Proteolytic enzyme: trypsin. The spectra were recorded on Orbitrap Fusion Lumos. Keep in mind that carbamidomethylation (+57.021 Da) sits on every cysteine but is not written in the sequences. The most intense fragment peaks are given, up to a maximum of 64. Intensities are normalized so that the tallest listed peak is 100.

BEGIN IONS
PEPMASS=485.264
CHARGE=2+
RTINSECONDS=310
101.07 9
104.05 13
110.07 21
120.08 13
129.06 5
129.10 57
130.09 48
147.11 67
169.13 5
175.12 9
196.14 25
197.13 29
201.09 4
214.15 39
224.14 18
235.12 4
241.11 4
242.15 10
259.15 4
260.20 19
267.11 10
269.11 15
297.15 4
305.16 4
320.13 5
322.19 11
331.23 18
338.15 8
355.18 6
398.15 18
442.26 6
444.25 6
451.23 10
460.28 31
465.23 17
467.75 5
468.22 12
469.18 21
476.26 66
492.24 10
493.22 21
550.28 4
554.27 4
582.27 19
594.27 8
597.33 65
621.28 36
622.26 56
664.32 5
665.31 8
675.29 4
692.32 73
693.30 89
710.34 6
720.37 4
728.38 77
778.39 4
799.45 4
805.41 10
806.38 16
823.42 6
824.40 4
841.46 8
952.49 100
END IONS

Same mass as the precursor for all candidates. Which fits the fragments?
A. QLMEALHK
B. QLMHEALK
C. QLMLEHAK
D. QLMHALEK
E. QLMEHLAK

Candidate B. Counting the matched b and y ions gives 6 for A, 9 for B, 6 for C, 7 for D and 7 for E.

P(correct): 99%
Fragment matches: 693.30 = b6-NH3; 728.38 = y6; 692.32 = b6-H2O; 147.11 = y1; 476.26 = precursor-H2O++; 597.33 = y5; 129.10 = y1-H2O; 622.26 = b5-NH3; 130.09 = y1-NH3; 214.15 = a2; 621.28 = b5-H2O; 460.28 = y4; 493.22 = b4-NH3; 469.18 = MHEA internal; 110.07 = imm H; 260.20 = y2; 398.15 = MHE internal; 224.14 = b2-H2O; 331.23 = y3; 806.38 = b7-NH3; 269.11 = MH internal; 104.05 = imm M; 267.11 = HE internal; 451.23 = HEAL internal; 492.24 = b4-H2O; 805.41 = b7-H2O; 242.15 = b2; 101.07 = a1; 338.15 = HEA internal; 841.46 = y7; 442.26 = y4-H2O; 823.42 = b7; 355.18 = b3-H2O; 320.13 = HEA-H2O internal; 201.09 = EA internal; 241.11 = MH-CO internal